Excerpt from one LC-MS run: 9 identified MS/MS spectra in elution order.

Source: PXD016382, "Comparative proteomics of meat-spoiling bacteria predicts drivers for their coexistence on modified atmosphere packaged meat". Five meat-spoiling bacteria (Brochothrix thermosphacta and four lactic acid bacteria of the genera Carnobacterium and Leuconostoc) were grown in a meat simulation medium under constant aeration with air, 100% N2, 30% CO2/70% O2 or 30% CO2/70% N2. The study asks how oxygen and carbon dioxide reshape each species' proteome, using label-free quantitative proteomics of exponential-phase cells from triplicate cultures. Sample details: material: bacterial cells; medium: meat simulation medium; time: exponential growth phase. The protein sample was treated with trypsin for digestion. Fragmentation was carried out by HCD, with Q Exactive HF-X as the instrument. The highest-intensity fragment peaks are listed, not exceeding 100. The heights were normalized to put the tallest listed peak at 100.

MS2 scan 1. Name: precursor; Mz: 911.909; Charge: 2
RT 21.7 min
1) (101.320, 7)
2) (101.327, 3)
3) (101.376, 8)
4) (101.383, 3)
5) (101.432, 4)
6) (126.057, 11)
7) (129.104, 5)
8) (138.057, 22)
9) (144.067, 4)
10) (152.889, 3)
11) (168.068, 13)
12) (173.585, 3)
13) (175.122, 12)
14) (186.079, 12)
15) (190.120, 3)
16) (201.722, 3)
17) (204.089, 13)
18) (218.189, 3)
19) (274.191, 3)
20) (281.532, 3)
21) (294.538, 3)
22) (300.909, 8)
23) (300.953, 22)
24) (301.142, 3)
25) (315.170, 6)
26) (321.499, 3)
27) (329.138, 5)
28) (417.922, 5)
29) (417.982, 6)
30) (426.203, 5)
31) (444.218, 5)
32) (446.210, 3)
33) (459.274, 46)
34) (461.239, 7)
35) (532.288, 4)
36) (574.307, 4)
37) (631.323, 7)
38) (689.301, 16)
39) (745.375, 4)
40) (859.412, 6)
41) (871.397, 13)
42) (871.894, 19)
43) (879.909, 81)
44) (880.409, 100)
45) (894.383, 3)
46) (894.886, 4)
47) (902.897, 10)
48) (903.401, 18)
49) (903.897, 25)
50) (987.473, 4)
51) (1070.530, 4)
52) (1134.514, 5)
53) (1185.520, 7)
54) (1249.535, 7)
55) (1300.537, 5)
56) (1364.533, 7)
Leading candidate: KGEMQDM(ox)QNNGN(deam)GQVR [confident]
What each peak is:
- y1+, 175.122
- y2+, 274.191
- b3+, 315.170
- b4+, 446.210
- y4+, 459.274
- y6+, 631.323
- b6+, 689.301
- y8+, 859.412
- prec-CH4SO++, 879.909
- prec-CH4SO++ isotope, 880.409
- prec-H2O++, 902.897
- prec-H2O++ isotope, 903.401
- prec-H2O++ 2nd isotope, 903.897
- y9+, 987.473
- y10+, 1134.514
- y11+, 1249.535
- b12-CH4SO+, 1300.537
- b12+, 1364.533

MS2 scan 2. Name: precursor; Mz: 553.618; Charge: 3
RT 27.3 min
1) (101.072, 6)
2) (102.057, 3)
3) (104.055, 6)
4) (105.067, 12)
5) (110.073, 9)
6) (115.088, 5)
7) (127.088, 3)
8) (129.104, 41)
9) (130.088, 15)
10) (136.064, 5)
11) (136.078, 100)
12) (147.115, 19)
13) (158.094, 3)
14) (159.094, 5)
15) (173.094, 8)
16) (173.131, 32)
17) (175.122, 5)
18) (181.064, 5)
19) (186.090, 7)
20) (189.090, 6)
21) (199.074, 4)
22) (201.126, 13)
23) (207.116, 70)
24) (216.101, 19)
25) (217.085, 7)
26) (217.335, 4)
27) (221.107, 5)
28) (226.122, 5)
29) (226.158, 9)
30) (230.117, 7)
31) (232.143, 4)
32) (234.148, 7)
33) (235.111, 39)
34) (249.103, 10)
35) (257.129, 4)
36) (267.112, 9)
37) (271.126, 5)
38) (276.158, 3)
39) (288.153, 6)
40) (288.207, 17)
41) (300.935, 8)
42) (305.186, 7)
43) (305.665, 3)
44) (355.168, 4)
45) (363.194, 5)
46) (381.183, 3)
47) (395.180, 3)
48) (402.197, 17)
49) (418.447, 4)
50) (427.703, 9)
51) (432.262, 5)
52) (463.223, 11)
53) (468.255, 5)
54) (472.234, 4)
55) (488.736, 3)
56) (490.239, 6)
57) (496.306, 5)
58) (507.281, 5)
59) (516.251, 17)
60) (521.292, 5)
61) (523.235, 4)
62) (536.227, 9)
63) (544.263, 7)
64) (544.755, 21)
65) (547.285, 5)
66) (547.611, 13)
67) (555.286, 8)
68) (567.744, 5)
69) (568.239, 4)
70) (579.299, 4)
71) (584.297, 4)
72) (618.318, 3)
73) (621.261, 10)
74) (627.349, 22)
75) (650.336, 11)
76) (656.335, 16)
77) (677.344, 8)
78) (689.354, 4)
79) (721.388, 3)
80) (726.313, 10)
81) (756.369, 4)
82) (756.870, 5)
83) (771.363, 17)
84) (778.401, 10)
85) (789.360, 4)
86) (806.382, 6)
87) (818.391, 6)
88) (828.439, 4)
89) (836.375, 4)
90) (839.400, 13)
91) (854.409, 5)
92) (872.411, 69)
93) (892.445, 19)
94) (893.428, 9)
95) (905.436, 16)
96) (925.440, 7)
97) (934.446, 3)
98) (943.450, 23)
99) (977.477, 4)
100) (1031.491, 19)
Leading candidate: MRNPKPQEWQSEK at M+1 [confident]
What each peak is:
- Q immonium, 101.072
- E immonium, 102.057
- M immonium, 104.055
- y1-H2O+, 129.104
- y1-NH3+, 130.088
- b2-NH3++, 136.064
- y1+, 147.115
- W immonium, 159.094
- y3-H2O++, 173.094
- b2-NH3+, 271.126
- y2+, 276.158
- b2+, 288.153
- b5-NH3++, 305.665
- y3+, 363.194
- y6-NH3++, 395.180
- b3+, 402.197
- y8++, 516.251
- prec-H2O+++, 547.285
- prec-NH3+++, 547.611
- b9++, 584.297
- b5+, 627.349
- y5+, 677.344
- b12++, 756.369
- b12++ isotope, 756.870
- y6-NH3+, 789.360
- y6+, 806.382
- y7+, 934.446
- y8+, 1031.491

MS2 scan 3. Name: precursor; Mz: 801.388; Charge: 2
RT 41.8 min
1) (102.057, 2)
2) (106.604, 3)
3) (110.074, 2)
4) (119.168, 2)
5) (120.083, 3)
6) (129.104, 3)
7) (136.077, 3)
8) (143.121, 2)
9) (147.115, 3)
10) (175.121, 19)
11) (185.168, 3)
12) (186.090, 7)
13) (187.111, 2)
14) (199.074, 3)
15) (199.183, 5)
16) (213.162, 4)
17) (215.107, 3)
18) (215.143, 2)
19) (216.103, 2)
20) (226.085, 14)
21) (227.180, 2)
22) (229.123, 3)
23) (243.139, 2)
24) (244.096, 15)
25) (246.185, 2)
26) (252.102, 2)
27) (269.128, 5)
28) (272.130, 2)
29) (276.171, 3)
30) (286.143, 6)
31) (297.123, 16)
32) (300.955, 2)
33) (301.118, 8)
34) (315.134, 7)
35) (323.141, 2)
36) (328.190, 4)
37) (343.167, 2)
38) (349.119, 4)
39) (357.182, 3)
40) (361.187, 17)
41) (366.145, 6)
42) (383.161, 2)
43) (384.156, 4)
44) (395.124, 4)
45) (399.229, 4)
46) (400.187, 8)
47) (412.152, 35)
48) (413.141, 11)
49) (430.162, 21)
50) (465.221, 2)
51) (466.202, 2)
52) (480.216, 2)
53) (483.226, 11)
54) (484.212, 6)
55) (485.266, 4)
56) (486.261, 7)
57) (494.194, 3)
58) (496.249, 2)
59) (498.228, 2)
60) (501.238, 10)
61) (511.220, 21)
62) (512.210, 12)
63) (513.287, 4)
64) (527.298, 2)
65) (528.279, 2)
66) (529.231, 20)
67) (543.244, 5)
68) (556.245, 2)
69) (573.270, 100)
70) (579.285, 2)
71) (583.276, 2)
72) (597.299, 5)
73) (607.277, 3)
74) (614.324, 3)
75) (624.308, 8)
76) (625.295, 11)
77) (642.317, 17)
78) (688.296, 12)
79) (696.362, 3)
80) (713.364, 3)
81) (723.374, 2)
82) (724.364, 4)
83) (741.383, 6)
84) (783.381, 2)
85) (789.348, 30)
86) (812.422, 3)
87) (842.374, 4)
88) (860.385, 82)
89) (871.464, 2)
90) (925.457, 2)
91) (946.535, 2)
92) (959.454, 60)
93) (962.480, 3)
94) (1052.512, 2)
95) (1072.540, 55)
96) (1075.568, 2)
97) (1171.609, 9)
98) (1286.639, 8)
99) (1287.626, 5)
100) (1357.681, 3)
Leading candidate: ENADVLVATDPDADR at M+1 [confident]
What each peak is:
- a1+, 102.057
- y1+, 175.121
- internal-VL-CO, 185.168
- internal-NA, 186.090
- internal-DV-CO, 187.111
- internal-VL, 213.162
- internal-DV, 215.107
- a2+, 216.103
- b2-H2O+, 226.085
- b2+, 244.096
- internal-ADV, 286.143
- b3-H2O+, 297.123
- internal-NAD, 301.118
- b3+, 315.134
- internal-DVL, 328.190
- y3+, 361.187
- internal-ADVL, 399.229
- internal-NADV, 400.187
- b4-H2O+, 412.152
- b4+, 430.162
- a5+, 501.238
- b5-H2O+, 511.220
- b5-NH3+, 512.210
- b5+, 529.231
- y5-NH3+, 556.245
- y5+, 573.270
- a6+, 614.324
- b6-H2O+, 624.308
- b6-NH3+, 625.295
- b6+, 642.317
- y6+, 688.296
- b7-H2O+, 723.374
- b7-NH3+, 724.364
- b7+, 741.383
- y7+, 789.348
- b8+, 812.422
- y8-H2O+, 842.374
- y8+, 860.385
- y9+, 959.454
- y10+, 1072.540
- y11+, 1171.609
- y12+, 1286.639
- y13+, 1357.681

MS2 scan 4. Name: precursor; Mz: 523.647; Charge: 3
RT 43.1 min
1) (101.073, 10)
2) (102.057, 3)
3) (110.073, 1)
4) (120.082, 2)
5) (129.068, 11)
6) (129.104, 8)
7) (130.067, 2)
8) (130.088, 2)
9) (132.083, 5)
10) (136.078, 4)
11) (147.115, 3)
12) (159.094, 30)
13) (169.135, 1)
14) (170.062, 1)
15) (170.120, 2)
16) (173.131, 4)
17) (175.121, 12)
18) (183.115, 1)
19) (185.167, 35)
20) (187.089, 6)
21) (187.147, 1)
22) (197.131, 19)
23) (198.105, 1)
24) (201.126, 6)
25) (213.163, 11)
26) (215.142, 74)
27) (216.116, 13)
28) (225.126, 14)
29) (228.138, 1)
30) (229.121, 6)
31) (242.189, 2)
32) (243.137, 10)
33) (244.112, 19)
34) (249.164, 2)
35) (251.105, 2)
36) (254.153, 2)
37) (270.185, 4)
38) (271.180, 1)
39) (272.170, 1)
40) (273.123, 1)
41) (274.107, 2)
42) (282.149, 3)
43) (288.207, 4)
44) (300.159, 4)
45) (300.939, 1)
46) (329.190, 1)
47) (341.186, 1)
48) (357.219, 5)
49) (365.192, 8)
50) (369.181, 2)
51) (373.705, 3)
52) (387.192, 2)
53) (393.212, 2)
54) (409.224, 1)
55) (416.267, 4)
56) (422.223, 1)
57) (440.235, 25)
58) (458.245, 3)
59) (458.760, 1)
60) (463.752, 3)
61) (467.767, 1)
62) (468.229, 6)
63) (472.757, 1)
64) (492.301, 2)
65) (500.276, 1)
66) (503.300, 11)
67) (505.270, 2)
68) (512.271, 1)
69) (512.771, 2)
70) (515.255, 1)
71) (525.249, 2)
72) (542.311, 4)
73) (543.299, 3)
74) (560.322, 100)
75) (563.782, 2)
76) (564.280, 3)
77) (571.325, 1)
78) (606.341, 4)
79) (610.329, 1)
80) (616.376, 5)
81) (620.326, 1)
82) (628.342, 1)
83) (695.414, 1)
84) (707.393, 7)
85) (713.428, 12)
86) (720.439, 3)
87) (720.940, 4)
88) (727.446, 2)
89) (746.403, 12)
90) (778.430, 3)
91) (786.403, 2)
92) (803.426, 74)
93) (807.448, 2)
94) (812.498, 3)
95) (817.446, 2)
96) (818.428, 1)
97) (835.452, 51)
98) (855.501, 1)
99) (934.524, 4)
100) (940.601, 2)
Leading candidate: GAGDTIIKVPPGTTIK at M+1 [fairly confident]
What each peak is:
- a2+, 101.073
- b2+, 129.068
- y1-H2O+, 129.104
- y1-NH3+, 130.088
- y1+, 147.115
- y2-H2O+, 242.189
- y7++, 357.219
- b6+, 515.255
- b7-H2O+, 610.329
- y6+, 616.376
- b7+, 628.342
- y7-H2O+, 695.414
- y7+, 713.428
- y14++, 720.439
- y14++ isotope, 720.940
- y8+, 812.498
- b9+, 855.501
- y9+, 940.601

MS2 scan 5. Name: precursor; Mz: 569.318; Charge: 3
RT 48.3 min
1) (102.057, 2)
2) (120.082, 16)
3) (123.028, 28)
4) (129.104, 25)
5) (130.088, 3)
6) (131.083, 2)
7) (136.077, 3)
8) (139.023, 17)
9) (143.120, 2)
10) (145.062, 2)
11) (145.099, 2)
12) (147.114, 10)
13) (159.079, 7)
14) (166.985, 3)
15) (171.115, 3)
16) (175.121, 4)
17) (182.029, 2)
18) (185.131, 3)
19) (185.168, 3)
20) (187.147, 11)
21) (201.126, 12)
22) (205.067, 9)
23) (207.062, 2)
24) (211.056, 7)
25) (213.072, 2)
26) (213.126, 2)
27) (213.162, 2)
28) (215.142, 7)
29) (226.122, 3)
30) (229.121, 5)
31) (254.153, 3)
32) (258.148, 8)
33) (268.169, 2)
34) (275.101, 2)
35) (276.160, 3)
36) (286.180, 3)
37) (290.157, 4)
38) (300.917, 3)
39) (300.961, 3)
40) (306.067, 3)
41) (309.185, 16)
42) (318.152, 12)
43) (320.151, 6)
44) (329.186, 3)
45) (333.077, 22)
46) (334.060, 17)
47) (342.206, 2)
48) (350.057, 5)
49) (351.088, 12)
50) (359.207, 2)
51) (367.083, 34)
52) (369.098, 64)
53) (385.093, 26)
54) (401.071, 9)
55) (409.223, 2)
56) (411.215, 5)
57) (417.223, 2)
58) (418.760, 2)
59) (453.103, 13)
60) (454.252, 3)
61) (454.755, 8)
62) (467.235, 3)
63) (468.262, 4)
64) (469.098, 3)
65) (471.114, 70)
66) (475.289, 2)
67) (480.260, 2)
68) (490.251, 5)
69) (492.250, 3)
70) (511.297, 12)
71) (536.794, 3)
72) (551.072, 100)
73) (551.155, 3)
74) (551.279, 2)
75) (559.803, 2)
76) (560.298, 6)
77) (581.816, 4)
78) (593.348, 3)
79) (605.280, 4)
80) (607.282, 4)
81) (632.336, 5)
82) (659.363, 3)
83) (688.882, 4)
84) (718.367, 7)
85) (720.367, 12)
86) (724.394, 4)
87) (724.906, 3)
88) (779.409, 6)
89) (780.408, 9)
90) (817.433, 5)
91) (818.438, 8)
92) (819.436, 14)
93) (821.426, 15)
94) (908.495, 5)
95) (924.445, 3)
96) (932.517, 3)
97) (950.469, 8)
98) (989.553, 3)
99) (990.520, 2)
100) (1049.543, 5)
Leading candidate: TGVALTLVEPYEKER at M+1 [fairly confident]
What each peak is:
- E immonium, 102.057
- a2+, 131.083
- Y immonium, 136.077
- b2+, 159.079
- y1+, 175.121
- b3+, 258.148
- b4+, 329.186
- y6++, 411.215
- y9++, 581.816
- y10++, 632.336
- y11++, 688.882
- y6+, 821.426
- y7+, 950.469
- y8+, 1049.543

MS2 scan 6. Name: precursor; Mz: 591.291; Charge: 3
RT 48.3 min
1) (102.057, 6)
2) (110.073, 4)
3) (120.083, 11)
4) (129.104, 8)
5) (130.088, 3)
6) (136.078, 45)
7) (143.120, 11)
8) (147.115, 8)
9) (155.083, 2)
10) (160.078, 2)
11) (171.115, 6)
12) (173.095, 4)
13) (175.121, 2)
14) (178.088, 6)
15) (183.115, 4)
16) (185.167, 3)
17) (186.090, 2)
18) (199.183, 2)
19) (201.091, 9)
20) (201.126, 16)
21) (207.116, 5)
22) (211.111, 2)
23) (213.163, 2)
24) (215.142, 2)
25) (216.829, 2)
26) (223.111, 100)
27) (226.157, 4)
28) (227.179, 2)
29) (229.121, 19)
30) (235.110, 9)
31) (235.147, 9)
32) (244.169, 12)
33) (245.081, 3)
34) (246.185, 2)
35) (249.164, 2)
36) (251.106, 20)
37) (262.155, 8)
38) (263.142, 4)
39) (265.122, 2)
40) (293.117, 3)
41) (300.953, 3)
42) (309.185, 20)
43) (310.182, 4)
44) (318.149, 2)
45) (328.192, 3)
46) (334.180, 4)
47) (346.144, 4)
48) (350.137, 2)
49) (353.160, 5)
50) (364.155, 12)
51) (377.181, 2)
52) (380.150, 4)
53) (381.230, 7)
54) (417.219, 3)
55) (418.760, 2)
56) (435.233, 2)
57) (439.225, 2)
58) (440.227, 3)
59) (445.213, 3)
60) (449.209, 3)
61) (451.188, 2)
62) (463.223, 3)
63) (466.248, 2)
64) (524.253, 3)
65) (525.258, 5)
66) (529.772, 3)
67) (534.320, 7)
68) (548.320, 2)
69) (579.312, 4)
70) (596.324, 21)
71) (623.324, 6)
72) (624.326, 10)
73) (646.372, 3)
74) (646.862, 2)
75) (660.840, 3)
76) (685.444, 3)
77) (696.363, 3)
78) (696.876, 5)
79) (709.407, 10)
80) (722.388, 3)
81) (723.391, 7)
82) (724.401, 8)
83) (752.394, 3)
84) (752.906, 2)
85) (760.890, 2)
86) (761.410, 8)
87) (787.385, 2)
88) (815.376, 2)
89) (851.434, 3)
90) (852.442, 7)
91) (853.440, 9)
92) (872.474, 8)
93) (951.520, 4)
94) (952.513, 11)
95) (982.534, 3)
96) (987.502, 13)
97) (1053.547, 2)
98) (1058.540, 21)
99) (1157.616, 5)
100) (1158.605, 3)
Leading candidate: SYEAYVADYISQHPK at M+1 [confident]
What each peak is:
- E immonium, 102.057
- H immonium, 110.073
- y1-H2O+, 129.104
- y1-NH3+, 130.088
- Y immonium, 136.078
- internal-VA-CO, 143.120
- y1+, 147.115
- internal-VA, 171.115
- internal-EA-CO, 173.095
- internal-IS-H2O, 183.115
- internal-EA, 201.091
- internal-IS, 201.126
- internal-AY-CO, 207.116
- a2+, 223.111
- y2-H2O+, 226.157
- internal-AY, 235.110
- internal-YV-CO, 235.147
- y2+, 244.169
- b2+, 251.106
- internal-YV, 263.142
- internal-YE-CO, 265.122
- internal-YE, 293.117
- internal-AYV, 334.180
- internal-YEA-H2O, 346.144
- internal-ADY, 350.137
- internal-SQH, 353.160
- internal-YEA, 364.155
- b3+, 380.150
- y3+, 381.230
- internal-YVAD, 449.209
- b4+, 451.188
- internal-EAYV, 463.223
- internal-ISQH, 466.248
- y9++, 529.772
- y10++, 579.312
- y5+, 596.324
- y11++, 660.840
- y12++, 696.363
- y6+, 709.407
- y7+, 872.474
- y8+, 987.502
- y9+, 1058.540
- y10+, 1157.616

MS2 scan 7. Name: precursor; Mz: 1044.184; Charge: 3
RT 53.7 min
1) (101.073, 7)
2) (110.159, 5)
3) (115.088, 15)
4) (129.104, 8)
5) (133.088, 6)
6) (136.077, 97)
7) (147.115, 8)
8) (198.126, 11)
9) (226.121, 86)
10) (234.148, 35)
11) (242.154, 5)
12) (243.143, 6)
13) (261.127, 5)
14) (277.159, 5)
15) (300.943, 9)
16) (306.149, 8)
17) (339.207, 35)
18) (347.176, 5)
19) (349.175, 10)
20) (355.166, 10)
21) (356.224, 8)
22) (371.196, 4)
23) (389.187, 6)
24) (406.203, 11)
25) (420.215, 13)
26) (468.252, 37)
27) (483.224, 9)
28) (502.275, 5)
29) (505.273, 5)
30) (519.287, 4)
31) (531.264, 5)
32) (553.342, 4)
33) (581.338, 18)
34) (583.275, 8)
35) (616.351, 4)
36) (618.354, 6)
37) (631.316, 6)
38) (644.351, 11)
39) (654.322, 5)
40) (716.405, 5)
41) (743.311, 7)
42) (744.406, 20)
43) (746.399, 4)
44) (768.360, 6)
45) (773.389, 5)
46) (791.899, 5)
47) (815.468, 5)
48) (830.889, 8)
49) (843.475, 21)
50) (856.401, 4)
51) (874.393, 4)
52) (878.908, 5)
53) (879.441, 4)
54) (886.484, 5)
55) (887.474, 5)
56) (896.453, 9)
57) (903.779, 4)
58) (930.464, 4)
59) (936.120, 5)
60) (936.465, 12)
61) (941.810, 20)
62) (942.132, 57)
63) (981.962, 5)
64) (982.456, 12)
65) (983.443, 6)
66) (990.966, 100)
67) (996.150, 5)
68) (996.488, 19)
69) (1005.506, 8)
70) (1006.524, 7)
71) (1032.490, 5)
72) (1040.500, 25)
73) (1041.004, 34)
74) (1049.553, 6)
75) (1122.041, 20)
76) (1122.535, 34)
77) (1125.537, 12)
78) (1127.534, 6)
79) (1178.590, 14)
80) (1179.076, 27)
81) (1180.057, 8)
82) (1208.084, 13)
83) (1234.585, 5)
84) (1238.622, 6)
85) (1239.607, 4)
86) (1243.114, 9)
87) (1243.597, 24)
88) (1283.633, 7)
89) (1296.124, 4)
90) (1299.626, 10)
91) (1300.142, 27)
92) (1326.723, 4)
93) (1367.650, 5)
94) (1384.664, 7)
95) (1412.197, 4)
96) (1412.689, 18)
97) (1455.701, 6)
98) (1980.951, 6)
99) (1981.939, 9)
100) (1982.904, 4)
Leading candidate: AAYPQLELYVPQEQMEINDKNAYADSK at M+2 [confident]
What each peak is:
- Q immonium, 101.073
- a2+, 115.088
- y1-H2O+, 129.104
- Y immonium, 136.077
- y1+, 147.115
- y2+, 234.148
- b3+, 306.149
- internal-PQL, 339.207
- y3+, 349.175
- internal-PQE, 355.166
- internal-LEL, 356.224
- internal-QLE, 371.196
- internal-YPQ, 389.187
- internal-ELY, 406.203
- y4+, 420.215
- internal-PQLE, 468.252
- internal-PQEQ, 483.224
- internal-YPQL, 502.275
- internal-ELYV, 505.273
- internal-LELY, 519.287
- b5+, 531.264
- internal-PQLEL, 581.338
- y5+, 583.275
- a6+, 616.351
- b6+, 644.351
- y6+, 654.322
- internal-PQEQME, 743.311
- internal-PQLELY, 744.406
- y7+, 768.360
- b7+, 773.389
- y8-NH3+, 879.441
- b8+, 886.484
- y8+, 896.453
- y17-H2O++, 981.962
- y17-NH3++, 982.456
- y17++, 990.966
- y25+++, 996.150
- y25+++ isotope, 996.488
- y18++, 1040.500
- y18++ isotope, 1041.004
- b9+, 1049.553
- y19++, 1122.041
- y19++ isotope, 1122.535
- y10+, 1125.537
- y20++, 1178.590
- y21-NH3++, 1234.585
- y11+, 1238.622
- y21++, 1243.114
- y22++, 1299.626
- y12+, 1367.650
- y24++, 1412.197
- y24++ isotope, 1412.689
- y17+, 1980.951
- y17+ isotope, 1981.939

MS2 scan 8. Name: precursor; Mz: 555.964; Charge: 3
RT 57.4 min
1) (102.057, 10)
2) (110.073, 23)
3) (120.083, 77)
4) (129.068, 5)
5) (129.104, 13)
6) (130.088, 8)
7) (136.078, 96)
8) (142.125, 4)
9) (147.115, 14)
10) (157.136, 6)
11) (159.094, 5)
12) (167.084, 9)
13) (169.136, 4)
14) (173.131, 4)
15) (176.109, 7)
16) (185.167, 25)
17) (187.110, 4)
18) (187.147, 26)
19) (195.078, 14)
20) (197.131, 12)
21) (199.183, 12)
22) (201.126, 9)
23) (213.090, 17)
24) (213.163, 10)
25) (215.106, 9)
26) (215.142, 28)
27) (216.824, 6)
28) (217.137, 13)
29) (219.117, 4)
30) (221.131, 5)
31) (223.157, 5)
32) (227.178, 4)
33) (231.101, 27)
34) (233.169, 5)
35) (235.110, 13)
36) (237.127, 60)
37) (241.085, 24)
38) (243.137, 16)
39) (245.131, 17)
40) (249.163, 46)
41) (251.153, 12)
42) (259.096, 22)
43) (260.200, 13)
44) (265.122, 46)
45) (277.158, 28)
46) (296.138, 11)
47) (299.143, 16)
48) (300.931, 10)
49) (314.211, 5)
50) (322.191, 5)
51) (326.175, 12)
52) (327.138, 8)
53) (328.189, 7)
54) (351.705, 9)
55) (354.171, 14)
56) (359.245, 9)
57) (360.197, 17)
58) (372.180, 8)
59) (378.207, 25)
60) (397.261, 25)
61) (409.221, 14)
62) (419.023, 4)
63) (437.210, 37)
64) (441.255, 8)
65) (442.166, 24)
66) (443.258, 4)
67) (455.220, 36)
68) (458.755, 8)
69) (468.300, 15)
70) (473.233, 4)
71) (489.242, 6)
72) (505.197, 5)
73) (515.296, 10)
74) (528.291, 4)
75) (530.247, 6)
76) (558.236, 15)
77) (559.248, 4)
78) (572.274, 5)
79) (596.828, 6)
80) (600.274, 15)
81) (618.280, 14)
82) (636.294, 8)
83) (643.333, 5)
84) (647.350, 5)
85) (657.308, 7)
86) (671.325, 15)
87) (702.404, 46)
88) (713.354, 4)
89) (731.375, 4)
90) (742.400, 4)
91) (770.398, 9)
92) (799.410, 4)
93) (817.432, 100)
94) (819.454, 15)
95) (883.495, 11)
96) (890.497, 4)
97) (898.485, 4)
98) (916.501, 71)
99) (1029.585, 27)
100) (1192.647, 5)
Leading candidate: EELTYLVDFSAHLK at M+1 [confident]
What each peak is:
- a1+, 102.057
- H immonium, 110.073
- F immonium, 120.083
- y1-H2O+, 129.104
- y1-NH3+, 130.088
- Y immonium, 136.078
- y1+, 147.115
- internal-LV-CO, 185.167
- internal-VD-CO, 187.110
- internal-LT-CO, 187.147
- internal-LT-H2O, 197.131
- internal-LV, 213.163
- internal-VD, 215.106
- internal-LT, 215.142
- internal-HL-CO, 223.157
- a2+, 231.101
- internal-FS, 235.110
- internal-TY-CO, 237.127
- b2-H2O+, 241.085
- internal-EL, 243.137
- internal-YL-CO, 249.163
- internal-HL, 251.153
- b2+, 259.096
- y2+, 260.200
- internal-TY, 265.122
- internal-YL, 277.158
- internal-SAH, 296.138
- internal-AHL, 322.191
- internal-LVD, 328.189
- y6++, 351.705
- b3-H2O+, 354.171
- internal-LTY-H2O, 360.197
- b3+, 372.180
- internal-LTY, 378.207
- y3+, 397.261
- y7++, 409.221
- b4-H2O+, 455.220
- y8++, 458.755
- y4+, 468.300
- b4+, 473.233
- y9++, 515.296
- y10++, 596.828
- b5-H2O+, 618.280
- b5+, 636.294
- y11++, 647.350
- y6+, 702.404
- b6-H2O+, 731.375
- y7+, 817.432
- y8-H2O+, 898.485
- y8+, 916.501
- y9+, 1029.585
- y10+, 1192.647

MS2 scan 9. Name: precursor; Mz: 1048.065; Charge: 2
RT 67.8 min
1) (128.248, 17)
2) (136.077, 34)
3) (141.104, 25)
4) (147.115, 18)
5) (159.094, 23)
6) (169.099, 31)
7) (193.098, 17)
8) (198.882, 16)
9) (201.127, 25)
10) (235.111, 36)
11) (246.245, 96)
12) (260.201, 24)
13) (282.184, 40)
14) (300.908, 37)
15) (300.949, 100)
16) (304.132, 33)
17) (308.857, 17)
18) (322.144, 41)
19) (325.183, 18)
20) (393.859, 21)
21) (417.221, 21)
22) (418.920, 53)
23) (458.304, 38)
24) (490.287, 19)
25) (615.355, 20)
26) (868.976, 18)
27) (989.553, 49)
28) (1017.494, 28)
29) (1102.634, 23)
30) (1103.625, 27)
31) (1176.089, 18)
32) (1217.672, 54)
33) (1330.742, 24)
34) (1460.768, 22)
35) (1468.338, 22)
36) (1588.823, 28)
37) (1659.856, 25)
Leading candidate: YASIAEELDLGSEIITEIK at M+1 [confident]
What each peak is:
- Y immonium, 136.077
- y1+, 147.115
- b2+, 235.111
- y2+, 260.201
- b3-H2O+, 304.132
- b3+, 322.144
- b4-H2O+, 417.221
- y4+, 490.287
- y9+, 989.553
- y10+, 1102.634
- y11+, 1217.672
- y12+, 1330.742
- y14+, 1588.823
- y15+, 1659.856